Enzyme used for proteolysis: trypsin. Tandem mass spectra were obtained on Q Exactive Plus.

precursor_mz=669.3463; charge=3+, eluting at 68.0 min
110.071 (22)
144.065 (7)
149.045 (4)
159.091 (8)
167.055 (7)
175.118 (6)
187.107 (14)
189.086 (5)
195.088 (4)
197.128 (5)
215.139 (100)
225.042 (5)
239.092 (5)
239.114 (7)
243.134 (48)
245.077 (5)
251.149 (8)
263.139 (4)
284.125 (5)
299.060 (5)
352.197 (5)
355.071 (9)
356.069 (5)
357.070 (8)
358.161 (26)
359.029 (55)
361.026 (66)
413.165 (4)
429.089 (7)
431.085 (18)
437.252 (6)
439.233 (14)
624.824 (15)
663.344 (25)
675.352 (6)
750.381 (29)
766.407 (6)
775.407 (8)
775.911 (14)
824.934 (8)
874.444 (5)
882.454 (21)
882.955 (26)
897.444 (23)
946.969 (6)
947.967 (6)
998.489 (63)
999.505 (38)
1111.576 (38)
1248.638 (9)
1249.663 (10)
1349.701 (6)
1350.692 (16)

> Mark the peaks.
y1+ +R	175.118
y3+ +YV	437.252
y5+ +PE	663.344
y6+ +S	750.381
y7+ +F	897.444
y8+ +T	998.489
y9+ +L	1111.576
y10+ +H	1248.638
y10++	624.824
y11+ +T	1349.701
y11++	675.352
y13++ +SI	775.407
y14++ +V	824.934
y15++ +D	882.454
y16++ +E	946.969
b2+ +LE	243.134
b3+ +D	358.161
y13-H2O++	766.407
b8-H2O++	439.233
a2+	215.139
internal VS	187.107
internal TH	239.114
internal ED	245.077
internal HL	251.149
internal YV	263.139
internal ITH	352.197
H immonium	110.071
y13++ isotope	775.911
y15++ isotope	882.955

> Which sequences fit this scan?
LEDVSITHLTFSPEYVR 99%

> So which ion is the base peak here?
m/z 215.139 = a2+; the first 2 residues (LE), charge 1+, minus CO.

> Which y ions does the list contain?
y1, y3, y5, y6, y7, y8, y9, y10, y11, y13, y14, y15 and y16.